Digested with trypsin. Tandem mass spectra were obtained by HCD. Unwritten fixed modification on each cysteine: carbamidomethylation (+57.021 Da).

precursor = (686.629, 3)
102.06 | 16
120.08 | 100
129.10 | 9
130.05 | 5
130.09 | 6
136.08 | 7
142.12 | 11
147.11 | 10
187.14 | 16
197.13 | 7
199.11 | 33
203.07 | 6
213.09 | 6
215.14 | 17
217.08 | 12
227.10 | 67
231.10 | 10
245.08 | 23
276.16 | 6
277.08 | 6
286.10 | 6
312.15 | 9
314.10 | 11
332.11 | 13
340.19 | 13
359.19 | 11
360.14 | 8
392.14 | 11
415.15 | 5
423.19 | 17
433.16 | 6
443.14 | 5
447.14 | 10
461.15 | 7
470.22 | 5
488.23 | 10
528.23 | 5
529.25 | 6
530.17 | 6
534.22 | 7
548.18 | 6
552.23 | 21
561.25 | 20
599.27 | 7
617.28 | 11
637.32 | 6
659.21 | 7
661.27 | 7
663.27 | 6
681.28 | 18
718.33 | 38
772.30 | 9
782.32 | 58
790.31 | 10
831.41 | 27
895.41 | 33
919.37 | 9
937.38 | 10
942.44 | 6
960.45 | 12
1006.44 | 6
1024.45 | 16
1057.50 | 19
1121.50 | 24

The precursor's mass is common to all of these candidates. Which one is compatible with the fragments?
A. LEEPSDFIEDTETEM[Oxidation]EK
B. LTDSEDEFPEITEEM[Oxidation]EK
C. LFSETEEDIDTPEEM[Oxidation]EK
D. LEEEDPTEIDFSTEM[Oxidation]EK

B, peptide LTDSEDEFPEITEEM[Oxidation]EK.

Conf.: firm
What each peak is: 147.11 [y1]; 276.16 [y2]; 423.19 [y3]; 552.23 [y4]; 681.28 [y5]; 782.32 [y6]; 895.41 [y7]; 1024.45 [y8]; 1121.50 [y9]; 561.25 [y9 2+]; 215.14 [b2]; 661.27 [b6]; 790.31 [b7]; 937.38 [b8]; 129.10 [y1-H2O]; 130.09 [y1-NH3]; 359.19 [y3-CH4SO]; 488.23 [y4-CH4SO]; 534.22 [y4-H2O]; 617.28 [y5-CH4SO]; 663.27 [y5-H2O]; 718.33 [y6-CH4SO]; 831.41 [y7-CH4SO]; 960.45 [y8-CH4SO]; 1006.44 [y8-H2O]; 1057.50 [y9-CH4SO]; 529.25 [y9-CH4SO 2+]; 197.13 [b2-H2O]; 312.15 [b3-H2O]; 528.23 [b5-H2O]; 772.30 [b7-H2O]; 919.37 [b8-H2O]; 187.14 [a2]; 199.11 [PE-CO internal]; 203.07 [DS internal]; 213.09 [TE-H2O internal]; 217.08 [TD internal]; 227.10 [PE internal]; 231.10 [TE internal]; 245.08 [ED internal]; 277.08 [EM[Oxidation] internal]; 314.10 [DSE-H2O internal]; 332.11 [DSE internal]; 340.19 [PEI internal]; 360.14 [TEE internal]; 392.14 [DEF internal]; 433.16 [TDSE internal]; 447.14 [DSED internal]; 461.15 [SEDE internal]; 102.06 [E immonium]; 120.08 [F immonium]